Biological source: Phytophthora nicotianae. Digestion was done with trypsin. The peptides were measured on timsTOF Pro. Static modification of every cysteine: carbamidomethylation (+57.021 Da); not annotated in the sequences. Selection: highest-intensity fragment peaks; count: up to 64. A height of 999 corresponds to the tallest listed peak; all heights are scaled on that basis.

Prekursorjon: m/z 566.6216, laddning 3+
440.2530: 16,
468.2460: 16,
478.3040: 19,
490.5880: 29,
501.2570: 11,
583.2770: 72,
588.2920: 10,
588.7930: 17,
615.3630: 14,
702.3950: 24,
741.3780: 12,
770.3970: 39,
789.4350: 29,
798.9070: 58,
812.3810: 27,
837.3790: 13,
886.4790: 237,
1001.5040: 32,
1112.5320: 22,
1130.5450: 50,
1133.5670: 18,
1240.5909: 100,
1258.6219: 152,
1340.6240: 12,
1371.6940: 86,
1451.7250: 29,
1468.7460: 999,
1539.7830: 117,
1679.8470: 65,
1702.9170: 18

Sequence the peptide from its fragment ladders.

The 3+ precursor at m/z 566.6216 corresponds to a neutral mass of 1696.843 Da.

y-ion ladder, read starting at the C-terminus, from H2O plus a proton (19.018):
y? 478.3040: +459.2862 = unidentified residues
y? 615.3630: +137.0590 = H
y? 702.3950: +87.0320 = S
y? 789.4350: +87.0400 = S
y? 886.4790: +97.0440 = P
y? 1001.5040: +115.0250 = D
y? 1130.5450: +129.0410 = E
y? 1371.6940: +241.1490 = a mass that would fit L/I + Q
y? 1468.7460: +97.0520 = P
y? 1539.7830: +71.0370 = A
Delta mass, final y ion to intact peptide (MH+): 158.07 = a mass that would fit A + S, or G + T

Take a proton (1.007) as the start and read the b series from the N-terminus:
b? 440.2530: +439.2457 = unidentified residues
b? 812.3810: +372.1280 = unidentified residues

b 440.2530 plus y 1371.6940 differs from the neutral mass plus two protons by 113.09 = L/I
b 440.2530 plus y 1130.5450 differs from the neutral mass plus two protons by 128.06 = Q

What the steps support is [158.07]APLQEDPSSH[459.2862]; they leave the rest open. I and L are not distinguished.

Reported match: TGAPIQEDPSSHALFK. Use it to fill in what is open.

TG accounts for the 158.07 gap (calc. 158.069).
ALFK accounts for the 459.2862 gap (calc. 459.285).
Whole peptide: calculated 1696.842 Da, measured 1696.843.

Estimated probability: 99%
Ions assigned: 478.3040 y4; 615.3630 y5; 702.3950 y6; 789.4350 y7; 886.4790 y8; 1001.5040 y9; 501.2570 y9 2+; 1130.5450 y10; 1371.6940 y12; 1468.7460 y13; 1539.7830 y14; 770.3970 y14 2+; 798.9070 y15 2+; 440.2530 b5; 812.3810 b8; 1112.5320 y10-H2O; 1240.5909 y11-H2O; 1451.7250 y13-NH3; 468.2460 PIQE internal; 583.2770 PIQED internal